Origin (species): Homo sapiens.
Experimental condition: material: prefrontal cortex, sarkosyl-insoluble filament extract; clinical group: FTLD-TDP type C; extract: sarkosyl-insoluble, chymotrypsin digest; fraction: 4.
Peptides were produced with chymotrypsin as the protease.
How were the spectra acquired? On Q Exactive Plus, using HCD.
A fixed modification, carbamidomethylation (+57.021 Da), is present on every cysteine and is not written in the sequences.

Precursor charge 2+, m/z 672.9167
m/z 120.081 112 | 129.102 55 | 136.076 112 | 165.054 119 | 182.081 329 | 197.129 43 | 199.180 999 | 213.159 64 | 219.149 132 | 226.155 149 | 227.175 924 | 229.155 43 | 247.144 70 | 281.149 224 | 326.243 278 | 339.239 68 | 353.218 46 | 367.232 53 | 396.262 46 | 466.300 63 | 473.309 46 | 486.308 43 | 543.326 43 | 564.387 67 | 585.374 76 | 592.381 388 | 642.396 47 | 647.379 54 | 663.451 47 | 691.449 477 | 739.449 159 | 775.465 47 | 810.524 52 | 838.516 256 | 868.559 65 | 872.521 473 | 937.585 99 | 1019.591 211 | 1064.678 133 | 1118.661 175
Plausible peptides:
#1 LIVFPKLGPVVY	99%
Modified residues: none; Chemical formula: C69H109N13O14; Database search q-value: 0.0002; Precursor neutral mass: 1343.819 Da; Order not fixed by the main ion series: L7-G8, P9-V10
Interpreted peaks: F immonium = 120.081, Y immonium = 136.076, y1 = 182.081, internal-PV = 197.129, a2 = 199.180, internal-IV = 213.159, internal-VF-CO = 219.149, internal-PK = 226.155, b2 = 227.175, internal-VF = 247.144, y2 = 281.149, b3 = 326.243, internal-PKL = 339.239, internal-GPVV = 353.218, internal-LGPV = 367.232, internal-PKLG = 396.262, b4 = 473.309, internal-FPKL = 486.308, internal-PKLGPV = 592.381, y6 = 647.379, y7 = 775.465, b8 = 868.559, y8 = 872.521, y9 = 1019.591, b10 = 1064.678, y10 = 1118.661